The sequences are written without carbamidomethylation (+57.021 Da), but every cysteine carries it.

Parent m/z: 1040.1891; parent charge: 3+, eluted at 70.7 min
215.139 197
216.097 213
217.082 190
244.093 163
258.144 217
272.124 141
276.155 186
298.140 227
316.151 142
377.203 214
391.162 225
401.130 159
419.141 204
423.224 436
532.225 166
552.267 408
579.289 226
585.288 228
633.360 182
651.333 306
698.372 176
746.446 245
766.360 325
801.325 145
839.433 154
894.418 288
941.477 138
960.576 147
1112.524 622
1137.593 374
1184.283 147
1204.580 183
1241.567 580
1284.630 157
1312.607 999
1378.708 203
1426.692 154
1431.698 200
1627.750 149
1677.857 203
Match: VKEYLLTLSDSELDSIAEAFQDVEFEK
Confidence in the match: 0.99
Other contenders: nothing close
Modifications: none | Calculated mass: 3117.5282 Da | Precursor mass error: +5.5 ppm | Observed mass: 3117.545 Da | Order not fixed by the main ion series: V1-L5, T7-L8, S9-E12, D14-I16, A19-F20, E26-K27
Annotated peaks:
215.139: internal LT
216.097: internal QD-CO
217.082: internal SE
244.093: internal QD
258.144: y2-H2O
272.124: internal AEA
276.155: y2
298.140: internal LSD-H2O
316.151: internal LSD
391.162: internal FQD
419.141: internal SDSE
423.224: y3
552.267: y4
633.360: b5
651.333: y5
746.446: b6
766.360: y6
894.418: y7
960.576: b8
1112.524: y9
1241.567: y10
1312.607: y11
1378.708: b12
1627.750: y14

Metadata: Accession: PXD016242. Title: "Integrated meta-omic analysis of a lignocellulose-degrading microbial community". The sample was digested using trypsin. Run on Q Exactive, fragmented with HCD.